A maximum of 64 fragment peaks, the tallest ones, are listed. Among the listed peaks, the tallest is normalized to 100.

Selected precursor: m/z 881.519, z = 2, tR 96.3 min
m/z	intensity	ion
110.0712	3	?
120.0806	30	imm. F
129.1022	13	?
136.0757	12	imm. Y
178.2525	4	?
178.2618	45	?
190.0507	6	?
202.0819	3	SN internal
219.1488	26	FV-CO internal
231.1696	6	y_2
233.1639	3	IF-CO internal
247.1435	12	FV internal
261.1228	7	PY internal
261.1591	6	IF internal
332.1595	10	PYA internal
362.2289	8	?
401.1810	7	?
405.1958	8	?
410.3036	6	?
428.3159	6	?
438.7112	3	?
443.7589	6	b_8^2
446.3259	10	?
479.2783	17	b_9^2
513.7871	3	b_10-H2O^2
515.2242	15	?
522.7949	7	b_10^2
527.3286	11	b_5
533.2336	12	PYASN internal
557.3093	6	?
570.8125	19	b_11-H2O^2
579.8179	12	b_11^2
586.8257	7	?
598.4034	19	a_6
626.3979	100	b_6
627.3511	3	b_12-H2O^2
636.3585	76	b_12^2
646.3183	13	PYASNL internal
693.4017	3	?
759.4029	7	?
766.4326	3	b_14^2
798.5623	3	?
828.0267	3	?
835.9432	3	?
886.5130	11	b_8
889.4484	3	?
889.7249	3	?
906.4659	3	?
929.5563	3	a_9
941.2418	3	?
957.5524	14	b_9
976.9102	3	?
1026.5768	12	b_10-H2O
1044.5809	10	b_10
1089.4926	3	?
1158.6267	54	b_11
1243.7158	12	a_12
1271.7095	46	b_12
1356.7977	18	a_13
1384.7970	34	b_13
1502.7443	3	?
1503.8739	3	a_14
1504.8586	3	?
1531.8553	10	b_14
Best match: RSGLIVPYASNLIFVL [99%]
Mods: none
Formula: C84H136N20O21
Theoretical neutral mass: 1761.0189 Da
Explained intensity: 77%
Bond coverage: 9 of 15
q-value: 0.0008
Protein match: Multiple inositol polyphosphate phosphatase 1 (MINPP1, Q9UNW1)
Measured neutral mass: 1761.023 Da

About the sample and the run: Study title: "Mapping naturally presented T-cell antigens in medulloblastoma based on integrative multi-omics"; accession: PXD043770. Sample organism: Homo sapiens. Experimental condition: material: brain tumor tissue; clinical group: medulloblastoma; extract: HLA class II immunoprecipitation (Tü39 and L243). Keep in mind that nobody digested this sample with a protease before measuring it. MS/MS on Orbitrap Fusion Lumos, fragmentation by HCD.